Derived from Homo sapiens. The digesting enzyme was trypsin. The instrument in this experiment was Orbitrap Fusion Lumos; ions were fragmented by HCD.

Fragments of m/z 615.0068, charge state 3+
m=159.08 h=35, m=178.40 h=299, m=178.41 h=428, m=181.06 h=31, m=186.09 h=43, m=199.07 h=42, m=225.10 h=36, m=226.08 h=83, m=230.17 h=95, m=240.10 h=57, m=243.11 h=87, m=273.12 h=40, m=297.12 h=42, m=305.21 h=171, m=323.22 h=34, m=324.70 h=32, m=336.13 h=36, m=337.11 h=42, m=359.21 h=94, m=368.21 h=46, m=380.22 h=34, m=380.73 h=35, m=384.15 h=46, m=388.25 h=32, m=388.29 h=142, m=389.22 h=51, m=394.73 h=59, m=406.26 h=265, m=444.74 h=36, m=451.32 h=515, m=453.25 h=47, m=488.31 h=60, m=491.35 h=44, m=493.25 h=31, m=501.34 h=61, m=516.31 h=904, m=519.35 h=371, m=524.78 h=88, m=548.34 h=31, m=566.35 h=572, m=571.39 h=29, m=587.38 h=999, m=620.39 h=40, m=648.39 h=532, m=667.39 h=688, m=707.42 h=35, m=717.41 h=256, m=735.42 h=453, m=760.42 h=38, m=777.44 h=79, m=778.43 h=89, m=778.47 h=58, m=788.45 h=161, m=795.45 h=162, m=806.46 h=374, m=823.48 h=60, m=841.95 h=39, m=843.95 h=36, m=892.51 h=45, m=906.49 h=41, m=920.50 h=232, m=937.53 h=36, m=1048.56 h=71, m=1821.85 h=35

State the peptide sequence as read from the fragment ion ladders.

The precursor, m/z 615.0068 with charge state 3+, has neutral mass 1841.999 Da.

y series, read from the C-terminus, starting from water plus a proton (19.018):
y1 451.32: +432.30 = K(+304.21)
y2 566.35: +115.03 = D
y3 667.39: +101.04 = T
y4 795.45: +128.06 = Q
Remainder from the last y ion to MH+: 1047.56 = a stretch of undetermined residues

The b series goes from the N-terminus, and its starting value is a proton (1.007):
b1 406.26: +405.25 = T with the terminal +304.21
b2 519.35: +113.09 = L/I
b3 648.39: +129.04 = E
b4 735.42: +87.03 = S
b5 806.46: +71.04 = A
b6 920.50: +114.04 = N
b7 1048.56: +128.06 = Q

Match = [+304.2071]-TIESANQQTDK[+304.2071], mass (calc.) = 1841.998 Da. The mass differences alone cannot distinguish L from I.

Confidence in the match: 99%
Labelled peaks: {"SA internal": 159.08, "AN internal": 186.09, "NQ internal": 243.11, "SAN internal": 273.12, "intact tag": 305.21, "y4-18^2+": 389.22, "b1": 406.26, "y1": 451.32, "y5-18^2+": 453.25, "a2": 491.35, "b2-18": 501.34, "b2": 519.35, "y2-18": 548.34, "y2": 566.35, "a3": 620.39, "b3": 648.39, "y3": 667.39, "a4": 707.42, "b4-18": 717.41, "b4": 735.42, "y4-18": 777.44, "y4-17": 778.43, "a5": 778.47, "b5-18": 788.45, "y4": 795.45, "b5": 806.46, "a6": 892.51, "y5-17": 906.49, "b6": 920.50, "b7": 1048.56}